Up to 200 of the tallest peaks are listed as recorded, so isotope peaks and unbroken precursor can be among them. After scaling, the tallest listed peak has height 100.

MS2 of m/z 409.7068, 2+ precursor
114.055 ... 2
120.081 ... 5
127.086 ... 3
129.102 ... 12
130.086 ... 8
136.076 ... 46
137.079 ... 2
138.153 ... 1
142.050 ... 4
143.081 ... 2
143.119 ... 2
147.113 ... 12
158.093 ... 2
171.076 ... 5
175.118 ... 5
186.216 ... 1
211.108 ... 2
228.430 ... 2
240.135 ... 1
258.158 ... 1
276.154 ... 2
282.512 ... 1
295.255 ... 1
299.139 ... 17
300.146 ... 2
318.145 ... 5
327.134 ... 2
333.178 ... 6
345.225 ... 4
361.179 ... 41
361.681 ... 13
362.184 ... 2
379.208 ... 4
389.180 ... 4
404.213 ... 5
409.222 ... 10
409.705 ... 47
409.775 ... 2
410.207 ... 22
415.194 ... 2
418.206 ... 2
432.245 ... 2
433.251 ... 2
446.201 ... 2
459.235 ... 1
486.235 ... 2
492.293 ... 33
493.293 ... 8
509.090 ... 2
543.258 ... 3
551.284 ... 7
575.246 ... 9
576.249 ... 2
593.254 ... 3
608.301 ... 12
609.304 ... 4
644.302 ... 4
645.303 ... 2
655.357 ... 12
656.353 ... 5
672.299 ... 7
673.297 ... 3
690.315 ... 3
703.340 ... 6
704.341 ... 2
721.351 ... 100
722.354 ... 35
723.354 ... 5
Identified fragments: 147.113 [y1]; 276.154 [y2]; 333.178 [y3]; 593.254 [y5]; 721.351 [y6]; 361.179 [y6++]; 486.235 [b4]; 543.258 [b5]; 672.299 [b6]; 129.102 [y1-H2O]; 130.086 [y1-NH3]; 446.201 [y4-H2O]; 575.246 [y5-H2O]; 703.340 [y6-H2O]; 644.302 [a6]; 409.705 [precursor++]; 361.681 [y6++ 13C]; 362.184 [y6++ 13C2]; 410.207 [precursor++ 13C]; 576.249 [y5-H2O 13C]; 645.303 [a6 13C]; 673.297 [b6 13C]; 704.341 [y6-H2O 13C]; 722.354 [y6 13C]; 723.354 [y6 13C2]
Possible sequences:
  PKEMGEK (probable)
Molecular formula: C34H59N9O12S | Order not shown by the fragments: E3-M4

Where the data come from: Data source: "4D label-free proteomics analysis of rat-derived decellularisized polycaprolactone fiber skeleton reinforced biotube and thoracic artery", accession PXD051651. The sample was taken from Rattus norvegicus. Sample conditions: material: decellularized polycaprolactone fiber reinforced biotube. Digestion of the proteins employed trypsin. Data were collected with HCD fragmentation on Orbitrap Fusion.